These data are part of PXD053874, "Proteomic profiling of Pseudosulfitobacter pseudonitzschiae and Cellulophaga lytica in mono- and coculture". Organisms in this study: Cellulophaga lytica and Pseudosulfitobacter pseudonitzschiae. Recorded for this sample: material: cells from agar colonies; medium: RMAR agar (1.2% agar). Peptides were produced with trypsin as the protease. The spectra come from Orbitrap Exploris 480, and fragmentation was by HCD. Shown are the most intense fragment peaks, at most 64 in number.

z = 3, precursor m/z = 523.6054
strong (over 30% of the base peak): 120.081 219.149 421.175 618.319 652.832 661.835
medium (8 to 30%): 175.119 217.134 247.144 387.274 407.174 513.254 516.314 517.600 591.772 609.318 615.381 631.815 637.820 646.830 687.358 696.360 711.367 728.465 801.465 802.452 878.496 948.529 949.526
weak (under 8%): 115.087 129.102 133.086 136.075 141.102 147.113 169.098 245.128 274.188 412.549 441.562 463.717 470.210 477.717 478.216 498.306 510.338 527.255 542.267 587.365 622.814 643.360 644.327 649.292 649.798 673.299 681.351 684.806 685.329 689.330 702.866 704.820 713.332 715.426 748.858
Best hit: FVSPVSGELVEIVR + a calcium ion in place of two protons (+37.947 Da) (site open) (fairly confident)
Protein: Na(+)-translocating NADH-quinone reductase subunit A (nqrA, F0RB65)
Taxon: Cellulophaga lytica
Interpreted peaks:
661.835	y12++
120.081	imm. F
219.149	a2
618.319	y11++
652.832	y12-H2O++
516.314	y4
711.367	y13++
615.381	y5
517.600	precursor-H2O+++
175.119	y1
387.274	y3
247.144	b2
609.318	y11-H2O++
728.465	y6
441.562	y12+++
498.306	y4-H2O
274.188	y2
412.549	y11+++